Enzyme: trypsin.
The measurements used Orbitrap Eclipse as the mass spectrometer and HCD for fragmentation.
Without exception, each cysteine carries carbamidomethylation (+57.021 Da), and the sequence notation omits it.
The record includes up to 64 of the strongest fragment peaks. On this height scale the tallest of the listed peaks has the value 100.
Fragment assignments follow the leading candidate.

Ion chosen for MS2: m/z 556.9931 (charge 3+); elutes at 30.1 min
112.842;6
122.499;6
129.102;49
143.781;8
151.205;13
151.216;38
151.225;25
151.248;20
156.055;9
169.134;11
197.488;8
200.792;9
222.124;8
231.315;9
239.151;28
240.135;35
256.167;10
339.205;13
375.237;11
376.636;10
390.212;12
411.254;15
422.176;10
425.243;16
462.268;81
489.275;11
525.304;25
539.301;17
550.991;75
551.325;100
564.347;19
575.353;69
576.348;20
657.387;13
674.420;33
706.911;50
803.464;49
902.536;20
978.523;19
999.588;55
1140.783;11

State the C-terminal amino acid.
Arginine, R.

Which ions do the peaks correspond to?
375.237: y3
462.268: y4
575.353: y5
674.420: y6
803.464: y7
902.536: y8
999.588: y9
564.347: y10^2
706.911: y13^2
239.151: b2-18
240.135: b2-17
339.205: b3-17
425.243: b8-17^2
978.523: b9-17
489.275: b9-18^2
539.301: b10-17^2
550.991: prec-18^3
551.325: prec-17^3

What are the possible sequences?
QKVGEKPVEVISLSR
Posterior probability: 99%